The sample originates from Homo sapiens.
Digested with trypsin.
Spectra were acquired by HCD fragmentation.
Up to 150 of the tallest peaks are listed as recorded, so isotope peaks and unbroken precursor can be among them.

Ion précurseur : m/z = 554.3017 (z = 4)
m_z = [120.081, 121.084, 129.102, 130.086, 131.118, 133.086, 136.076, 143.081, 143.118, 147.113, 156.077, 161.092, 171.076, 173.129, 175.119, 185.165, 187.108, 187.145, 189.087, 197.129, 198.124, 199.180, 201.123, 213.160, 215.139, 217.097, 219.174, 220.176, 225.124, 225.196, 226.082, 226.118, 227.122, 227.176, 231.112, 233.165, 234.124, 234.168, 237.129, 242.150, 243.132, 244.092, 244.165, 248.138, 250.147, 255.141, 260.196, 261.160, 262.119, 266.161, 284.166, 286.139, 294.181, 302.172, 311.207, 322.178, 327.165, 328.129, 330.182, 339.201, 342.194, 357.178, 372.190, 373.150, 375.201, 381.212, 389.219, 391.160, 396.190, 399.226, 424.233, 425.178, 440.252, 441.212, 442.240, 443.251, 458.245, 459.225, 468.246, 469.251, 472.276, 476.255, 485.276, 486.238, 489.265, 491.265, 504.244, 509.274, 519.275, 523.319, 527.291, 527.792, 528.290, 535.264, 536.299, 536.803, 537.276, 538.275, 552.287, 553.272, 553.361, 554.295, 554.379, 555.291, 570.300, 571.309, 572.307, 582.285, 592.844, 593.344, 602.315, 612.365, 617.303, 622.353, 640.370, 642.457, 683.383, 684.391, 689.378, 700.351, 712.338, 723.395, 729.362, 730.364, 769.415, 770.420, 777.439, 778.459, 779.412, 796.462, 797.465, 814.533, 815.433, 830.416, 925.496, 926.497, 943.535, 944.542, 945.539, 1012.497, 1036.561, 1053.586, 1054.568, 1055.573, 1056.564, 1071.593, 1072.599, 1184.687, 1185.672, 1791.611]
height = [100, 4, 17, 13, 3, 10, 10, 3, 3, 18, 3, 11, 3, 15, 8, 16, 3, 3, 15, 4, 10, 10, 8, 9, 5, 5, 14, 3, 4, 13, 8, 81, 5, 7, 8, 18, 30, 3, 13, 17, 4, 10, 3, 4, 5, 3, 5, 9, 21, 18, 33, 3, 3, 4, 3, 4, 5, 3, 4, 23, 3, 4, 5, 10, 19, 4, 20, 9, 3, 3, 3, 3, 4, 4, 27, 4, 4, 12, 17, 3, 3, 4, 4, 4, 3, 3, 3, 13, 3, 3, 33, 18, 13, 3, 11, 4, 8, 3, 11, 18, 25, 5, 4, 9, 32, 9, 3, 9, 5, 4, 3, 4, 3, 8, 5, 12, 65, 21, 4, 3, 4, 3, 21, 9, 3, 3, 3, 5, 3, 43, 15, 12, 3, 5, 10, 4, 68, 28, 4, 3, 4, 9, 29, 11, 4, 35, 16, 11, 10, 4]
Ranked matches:
1) TSIPQLENFIQFLLQSAHK | almost certain
Mods: none
Calculated monoisotopic mass: 2213.1845 Da
Share of listed intensity explained: 69%
Precursor neutral mass: 2213.178 Da
Order taken from the database: T1-S2, Q5-L6, N8-F9, S16-H18
Peak identities:
120.08: imm. F
121.08: imm. F 13C
129.10: y1-H2O
130.09: y1-NH3
147.11: y1
161.09: a2
171.08: b2-H2O
173.13: int SI-CO
189.09: b2
198.12: int PQ-CO
199.18: int LL-CO
201.12: int SI
215.14: int LE-CO
225.12: int LE-H2O
226.08: int EN-H2O
226.12: int PQ
227.12: int PQ 13C
227.18: int LL
233.17: int FI-CO
234.12: int NF-CO
234.17: int FI-CO 13C
242.15: int QL
243.13: int LE
244.09: int EN
261.16: int FI
262.12: int NF
266.16: y7³⁺
302.17: b3
339.20: int IPQ
342.19: y6²⁺
357.18: int LEN
373.15: int ENF-H2O
375.20: int NFI
381.21: b4-H2O
389.22: int FIQ
391.16: int ENF
399.23: b4
424.23: y4-H2O
442.24: y4
468.25: int PQLE
469.25: int PQLE 13C
472.28: y8²⁺
504.24: int LENF
509.27: b5-H2O
536.30: y9²⁺
536.80: y9²⁺ 13C
552.29: y5-H2O
570.30: y5
571.31: y5 13C
572.31: y5 13C2
582.29: int PQLEN
592.84: y10²⁺
593.34: y10²⁺ 13C
622.35: b6-H2O
640.37: b6
683.38: y6
684.39: y6 13C
723.40: y12²⁺
729.36: int PQLENF
730.36: int PQLENF 13C
769.42: b7
770.42: b7 13C
778.46: y7-H2O
779.41: y13-NH3²⁺
796.46: y7
797.47: y7 13C
943.54: y8
944.54: y8 13C
945.54: y8 13C2
1053.59: y9-H2O
1054.57: y9-NH3
1055.57: y9-NH3 13C
1071.59: y9
1072.60: y9 13C
1184.69: y10